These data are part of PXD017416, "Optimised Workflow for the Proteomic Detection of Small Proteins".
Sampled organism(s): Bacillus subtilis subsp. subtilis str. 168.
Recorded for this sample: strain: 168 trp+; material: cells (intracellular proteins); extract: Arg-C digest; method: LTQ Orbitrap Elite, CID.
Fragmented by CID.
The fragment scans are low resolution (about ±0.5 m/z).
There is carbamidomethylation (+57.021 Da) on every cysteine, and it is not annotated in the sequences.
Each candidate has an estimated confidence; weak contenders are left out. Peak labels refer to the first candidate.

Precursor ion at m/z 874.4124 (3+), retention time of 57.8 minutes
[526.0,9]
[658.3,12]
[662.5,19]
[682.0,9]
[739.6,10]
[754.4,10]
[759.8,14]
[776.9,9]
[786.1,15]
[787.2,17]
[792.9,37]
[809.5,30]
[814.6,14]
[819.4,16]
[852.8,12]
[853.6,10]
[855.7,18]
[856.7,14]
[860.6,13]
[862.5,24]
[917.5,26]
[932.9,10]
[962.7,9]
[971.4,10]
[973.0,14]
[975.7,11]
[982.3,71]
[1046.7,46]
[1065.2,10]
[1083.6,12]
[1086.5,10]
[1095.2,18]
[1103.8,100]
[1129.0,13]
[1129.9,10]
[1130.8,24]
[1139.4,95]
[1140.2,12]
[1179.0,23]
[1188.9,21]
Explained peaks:
662.5 → y6
809.5 → y7
526.0 → y9++
682.0 → y12++
739.6 → y13++
860.6 → y15++
917.5 → y16++
982.3 → y17++
1046.7 → y18++
1103.8 → y19++
1139.4 → y20++
1188.9 → y21++
792.9 → y21+++
658.3 → b6
786.1 → b14++
Proposed sequence: N[Deamidated]EVANEENNQDALQKLFSDIATR at M+1
Certainty: very weak
Other contenders: N[Deamidated]EVANEEN[Deamidated]NQDALQKLFSDIATR (very weak); N[Deamidated]EVAN[Deamidated]EENNQDALQKLFSDIATR (very weak); N[Deamidated]EVANEENNQ[Deamidated]DALQKLFSDIATR (very weak)
Measured neutral mass: 2620.215 Da (M+1 peak)